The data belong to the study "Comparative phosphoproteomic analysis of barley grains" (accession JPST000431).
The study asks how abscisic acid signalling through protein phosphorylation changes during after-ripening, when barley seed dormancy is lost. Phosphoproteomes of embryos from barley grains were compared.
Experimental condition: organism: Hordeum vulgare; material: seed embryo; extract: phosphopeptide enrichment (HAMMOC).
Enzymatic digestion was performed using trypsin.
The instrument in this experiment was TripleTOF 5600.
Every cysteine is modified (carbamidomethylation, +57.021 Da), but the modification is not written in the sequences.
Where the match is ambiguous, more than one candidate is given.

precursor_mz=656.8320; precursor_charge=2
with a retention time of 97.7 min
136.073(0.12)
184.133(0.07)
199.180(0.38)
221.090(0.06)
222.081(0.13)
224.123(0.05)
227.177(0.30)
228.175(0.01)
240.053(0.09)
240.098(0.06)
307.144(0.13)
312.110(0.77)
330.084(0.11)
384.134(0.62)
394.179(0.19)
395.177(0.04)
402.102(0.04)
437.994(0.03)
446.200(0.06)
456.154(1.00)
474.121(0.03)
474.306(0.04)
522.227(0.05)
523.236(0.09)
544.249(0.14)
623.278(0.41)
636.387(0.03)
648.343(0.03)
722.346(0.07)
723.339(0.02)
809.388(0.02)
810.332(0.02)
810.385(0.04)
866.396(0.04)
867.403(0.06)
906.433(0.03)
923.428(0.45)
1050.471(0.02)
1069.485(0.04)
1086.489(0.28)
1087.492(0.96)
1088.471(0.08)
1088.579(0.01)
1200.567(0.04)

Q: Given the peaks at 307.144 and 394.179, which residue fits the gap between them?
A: Observed 87.035, residue mass 87.032, matched to serine (S).

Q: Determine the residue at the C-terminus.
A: That is lysine (K).

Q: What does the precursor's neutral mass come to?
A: It is 1311.649 Da, since (m/z − 1.00728) × 2 gives that value.

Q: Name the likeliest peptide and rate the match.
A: IIYGGSVTGASCK (firm, 99%)

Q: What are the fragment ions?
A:
Imm-Y	136.073
a2	199.180
b2	227.177
y2	307.144
y3	394.179
y5	522.227
y6	623.278
y7	722.346
y8	809.388
y9	866.396
y10	923.428
y11	1086.489

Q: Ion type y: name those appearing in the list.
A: y2, y3, y5, y6, y7, y8, y9, y10 and y11.

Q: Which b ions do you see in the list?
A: b2.